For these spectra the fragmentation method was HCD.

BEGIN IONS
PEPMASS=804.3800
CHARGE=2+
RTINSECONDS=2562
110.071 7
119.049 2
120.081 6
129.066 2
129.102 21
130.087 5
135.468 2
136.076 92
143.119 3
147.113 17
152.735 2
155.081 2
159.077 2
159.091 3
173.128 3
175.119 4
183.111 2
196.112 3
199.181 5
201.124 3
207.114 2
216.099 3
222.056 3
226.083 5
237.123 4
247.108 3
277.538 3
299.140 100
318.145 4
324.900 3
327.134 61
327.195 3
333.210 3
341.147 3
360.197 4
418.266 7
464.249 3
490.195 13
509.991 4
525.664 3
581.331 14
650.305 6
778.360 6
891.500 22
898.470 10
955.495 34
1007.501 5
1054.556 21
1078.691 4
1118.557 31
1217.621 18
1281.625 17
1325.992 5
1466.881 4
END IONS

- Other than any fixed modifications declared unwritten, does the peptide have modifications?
  Yes (oxidation on M7).

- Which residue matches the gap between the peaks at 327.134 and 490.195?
  The gap equals 163.061 and corresponds to tyrosine (Y), which has a residue mass of 163.063.

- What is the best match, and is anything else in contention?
  YYYYGGM(ox)IYTGLK
Posterior probability: 99%

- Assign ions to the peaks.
  y1-H2O 129.102, y1-NH3 130.087, imm(Y) 136.076, y1 147.113, int TG 159.077, a2 299.140, b2 327.134, y4 418.266, b3 490.195, y5 581.331, y9-CH4SO 891.500, y8 898.470, y9 955.495, y10-CH4SO 1054.556, y10 1118.557, y11-CH4SO 1217.621, y11 1281.625

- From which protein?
  COP9 signalosome complex subunit 3 (COPS3, Q9UNS2), residues 184 to 196.

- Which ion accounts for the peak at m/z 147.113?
  The ion y1 accounts for m/z 147.113: the last residue (K), charge 1+.